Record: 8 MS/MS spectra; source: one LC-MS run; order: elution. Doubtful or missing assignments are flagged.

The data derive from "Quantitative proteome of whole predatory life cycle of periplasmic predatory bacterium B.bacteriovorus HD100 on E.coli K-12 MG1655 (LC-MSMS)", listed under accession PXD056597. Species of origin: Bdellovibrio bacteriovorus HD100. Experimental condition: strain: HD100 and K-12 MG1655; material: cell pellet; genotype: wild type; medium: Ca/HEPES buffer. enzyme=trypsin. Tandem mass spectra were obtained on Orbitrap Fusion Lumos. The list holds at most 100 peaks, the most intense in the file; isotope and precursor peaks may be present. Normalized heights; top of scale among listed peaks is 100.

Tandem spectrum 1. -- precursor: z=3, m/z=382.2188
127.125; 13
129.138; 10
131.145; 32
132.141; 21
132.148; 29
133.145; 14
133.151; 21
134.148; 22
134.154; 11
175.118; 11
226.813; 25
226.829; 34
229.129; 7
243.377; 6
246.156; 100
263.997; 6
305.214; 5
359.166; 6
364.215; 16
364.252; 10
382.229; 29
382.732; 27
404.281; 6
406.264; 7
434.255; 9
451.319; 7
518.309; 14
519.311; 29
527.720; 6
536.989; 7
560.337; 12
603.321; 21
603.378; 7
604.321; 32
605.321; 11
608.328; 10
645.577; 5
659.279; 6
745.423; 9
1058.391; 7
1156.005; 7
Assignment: no peptide assigned

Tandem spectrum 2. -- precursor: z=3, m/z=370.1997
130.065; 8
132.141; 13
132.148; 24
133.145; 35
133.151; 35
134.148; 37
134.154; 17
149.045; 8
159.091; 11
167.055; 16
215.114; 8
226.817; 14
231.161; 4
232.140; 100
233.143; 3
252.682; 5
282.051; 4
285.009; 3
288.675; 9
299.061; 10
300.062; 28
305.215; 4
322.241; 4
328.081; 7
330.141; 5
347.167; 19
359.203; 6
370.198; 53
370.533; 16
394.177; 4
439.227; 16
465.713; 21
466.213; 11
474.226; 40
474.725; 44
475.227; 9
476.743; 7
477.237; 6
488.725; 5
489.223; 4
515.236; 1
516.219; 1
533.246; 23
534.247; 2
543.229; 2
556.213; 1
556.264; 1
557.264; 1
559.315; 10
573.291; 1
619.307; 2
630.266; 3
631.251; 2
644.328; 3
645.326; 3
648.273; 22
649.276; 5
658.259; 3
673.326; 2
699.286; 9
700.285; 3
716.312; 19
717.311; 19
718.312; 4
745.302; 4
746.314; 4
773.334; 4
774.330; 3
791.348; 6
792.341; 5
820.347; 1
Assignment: no reliable match

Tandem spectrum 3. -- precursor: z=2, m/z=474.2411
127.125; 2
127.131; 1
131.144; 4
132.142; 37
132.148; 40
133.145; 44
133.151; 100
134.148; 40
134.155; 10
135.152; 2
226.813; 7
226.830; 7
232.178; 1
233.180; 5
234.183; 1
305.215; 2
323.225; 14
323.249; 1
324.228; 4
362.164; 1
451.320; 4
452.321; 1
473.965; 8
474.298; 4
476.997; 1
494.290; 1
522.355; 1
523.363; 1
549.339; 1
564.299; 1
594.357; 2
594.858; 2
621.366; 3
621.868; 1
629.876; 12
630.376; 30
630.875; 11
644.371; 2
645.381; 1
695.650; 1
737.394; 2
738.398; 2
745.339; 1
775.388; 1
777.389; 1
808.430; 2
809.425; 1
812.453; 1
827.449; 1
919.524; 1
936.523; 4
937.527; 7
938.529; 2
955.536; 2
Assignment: not identified

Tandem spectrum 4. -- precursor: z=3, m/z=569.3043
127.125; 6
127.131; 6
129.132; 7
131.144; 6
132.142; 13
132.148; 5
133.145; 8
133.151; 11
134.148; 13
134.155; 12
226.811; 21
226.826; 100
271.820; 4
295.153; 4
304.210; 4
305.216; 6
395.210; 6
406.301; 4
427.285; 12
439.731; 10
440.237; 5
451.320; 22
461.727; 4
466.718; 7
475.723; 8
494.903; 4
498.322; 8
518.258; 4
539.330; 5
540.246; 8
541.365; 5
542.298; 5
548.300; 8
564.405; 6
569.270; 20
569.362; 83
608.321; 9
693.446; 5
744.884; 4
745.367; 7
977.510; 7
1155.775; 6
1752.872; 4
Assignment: unknown

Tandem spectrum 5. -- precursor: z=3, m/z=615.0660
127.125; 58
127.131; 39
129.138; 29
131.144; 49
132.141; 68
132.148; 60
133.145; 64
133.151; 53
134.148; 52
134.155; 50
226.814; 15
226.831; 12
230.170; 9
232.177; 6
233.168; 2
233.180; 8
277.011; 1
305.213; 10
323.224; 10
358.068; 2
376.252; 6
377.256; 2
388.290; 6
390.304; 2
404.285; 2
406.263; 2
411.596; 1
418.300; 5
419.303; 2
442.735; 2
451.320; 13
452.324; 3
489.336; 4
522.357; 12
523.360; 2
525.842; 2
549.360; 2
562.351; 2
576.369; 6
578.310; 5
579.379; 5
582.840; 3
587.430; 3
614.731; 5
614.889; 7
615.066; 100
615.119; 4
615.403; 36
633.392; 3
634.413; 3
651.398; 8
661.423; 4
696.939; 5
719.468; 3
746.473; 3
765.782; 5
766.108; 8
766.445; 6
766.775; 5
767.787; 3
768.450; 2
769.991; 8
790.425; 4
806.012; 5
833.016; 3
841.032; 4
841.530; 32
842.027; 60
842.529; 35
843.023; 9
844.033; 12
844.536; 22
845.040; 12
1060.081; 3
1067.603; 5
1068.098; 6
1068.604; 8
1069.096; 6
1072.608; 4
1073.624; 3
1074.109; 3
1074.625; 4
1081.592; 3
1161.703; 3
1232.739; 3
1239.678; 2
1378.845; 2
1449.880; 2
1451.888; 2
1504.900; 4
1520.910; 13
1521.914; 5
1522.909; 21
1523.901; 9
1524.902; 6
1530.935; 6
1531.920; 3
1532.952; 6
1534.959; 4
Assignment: (tmtpro)-LAK(tmtpro)ETLGAK(tmtpro)
Estimated confidence: 0.90
Alternative assignments: none
Intensity explained: 59%
Peaks accounted for:
127.13  reporter
127.13  reporter
129.14  reporter
131.14  reporter
132.14  reporter
132.15  reporter
133.15  reporter
133.15  reporter
134.15  reporter
134.16  reporter
305.21  whole tag
390.30  a1
418.30  b1
419.30  b1 M+1
451.32  y1
452.32  y1 M+1
489.34  b2
522.36  y2
523.36  y2 M+1
525.84  b4^2
562.35  y3-NH3
576.37  b5^2
579.38  y3
615.07  prec^3
615.40  prec^3 M+1
661.42  b7^2
696.94  b8^2

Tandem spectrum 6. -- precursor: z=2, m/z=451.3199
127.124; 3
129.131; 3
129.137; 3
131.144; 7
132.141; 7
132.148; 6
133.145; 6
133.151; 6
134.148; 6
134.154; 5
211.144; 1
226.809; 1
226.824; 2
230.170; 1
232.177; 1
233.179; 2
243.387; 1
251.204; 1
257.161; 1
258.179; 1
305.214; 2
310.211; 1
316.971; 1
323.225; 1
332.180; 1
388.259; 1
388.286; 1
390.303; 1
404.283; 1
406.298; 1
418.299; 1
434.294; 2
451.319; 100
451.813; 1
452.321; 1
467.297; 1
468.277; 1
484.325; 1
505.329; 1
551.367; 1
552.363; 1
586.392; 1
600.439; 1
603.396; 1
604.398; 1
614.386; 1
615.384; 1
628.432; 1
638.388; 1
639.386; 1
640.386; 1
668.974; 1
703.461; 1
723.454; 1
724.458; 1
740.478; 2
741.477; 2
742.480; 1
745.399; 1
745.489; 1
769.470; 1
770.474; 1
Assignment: no peptide assigned

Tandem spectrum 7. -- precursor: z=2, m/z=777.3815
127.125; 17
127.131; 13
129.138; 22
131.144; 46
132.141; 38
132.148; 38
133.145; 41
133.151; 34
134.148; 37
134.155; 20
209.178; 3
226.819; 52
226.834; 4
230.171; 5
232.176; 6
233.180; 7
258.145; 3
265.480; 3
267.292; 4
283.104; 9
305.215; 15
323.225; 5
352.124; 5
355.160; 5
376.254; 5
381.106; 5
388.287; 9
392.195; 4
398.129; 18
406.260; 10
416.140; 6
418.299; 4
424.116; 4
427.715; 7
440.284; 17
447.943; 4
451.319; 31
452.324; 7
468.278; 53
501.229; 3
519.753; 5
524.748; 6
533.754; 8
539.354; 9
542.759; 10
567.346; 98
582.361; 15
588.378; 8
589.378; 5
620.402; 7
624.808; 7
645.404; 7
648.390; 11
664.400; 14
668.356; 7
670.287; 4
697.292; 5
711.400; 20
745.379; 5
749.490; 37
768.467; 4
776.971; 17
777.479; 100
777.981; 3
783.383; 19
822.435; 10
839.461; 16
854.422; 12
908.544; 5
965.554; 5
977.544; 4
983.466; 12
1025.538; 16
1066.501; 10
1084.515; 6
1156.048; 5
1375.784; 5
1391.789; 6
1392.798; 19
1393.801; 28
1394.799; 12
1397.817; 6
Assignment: none found

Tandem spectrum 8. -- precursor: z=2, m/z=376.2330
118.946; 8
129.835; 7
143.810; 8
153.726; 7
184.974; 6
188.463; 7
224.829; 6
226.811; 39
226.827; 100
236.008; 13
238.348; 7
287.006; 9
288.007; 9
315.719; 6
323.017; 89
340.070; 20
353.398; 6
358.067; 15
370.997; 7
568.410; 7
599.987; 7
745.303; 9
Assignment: none found